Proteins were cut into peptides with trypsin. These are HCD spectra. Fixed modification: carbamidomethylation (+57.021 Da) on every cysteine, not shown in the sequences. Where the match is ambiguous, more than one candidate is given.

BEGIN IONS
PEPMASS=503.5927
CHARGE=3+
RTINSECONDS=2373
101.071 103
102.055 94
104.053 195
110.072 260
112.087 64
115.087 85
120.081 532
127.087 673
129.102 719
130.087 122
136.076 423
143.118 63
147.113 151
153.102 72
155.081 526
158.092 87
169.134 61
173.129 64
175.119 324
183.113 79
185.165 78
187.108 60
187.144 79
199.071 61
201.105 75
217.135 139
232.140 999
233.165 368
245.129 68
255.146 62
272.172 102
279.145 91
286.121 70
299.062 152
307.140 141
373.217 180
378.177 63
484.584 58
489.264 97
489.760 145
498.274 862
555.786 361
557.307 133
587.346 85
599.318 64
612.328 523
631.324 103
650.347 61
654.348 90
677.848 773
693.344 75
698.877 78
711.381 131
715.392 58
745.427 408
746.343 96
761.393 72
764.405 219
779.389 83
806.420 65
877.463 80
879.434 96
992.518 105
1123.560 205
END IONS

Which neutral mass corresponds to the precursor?
With 1.00728 as the proton mass, (m/z − 1.00728) × 3 = 1507.756 Da.

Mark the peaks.
y1 at 175.119; y2 at 232.140; y5 at 557.307; y7 at 711.381; y9^2 at 498.274; y10^2 at 555.786; y11^2 at 612.328; y12^2 at 677.848; y13^3 at 484.584; b2 at 155.081; b3 at 286.121; y1-NH3 at 158.092; y9-H2O^2 at 489.264; y9-NH3^2 at 489.760; a2 at 127.087; internal ML-CO at 217.135; internal ML at 245.129; immonium Q at 101.071; immonium M at 104.053; immonium R-NH3 at 112.087

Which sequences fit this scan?
GPMLDQRGPPLDGR, secure, 99%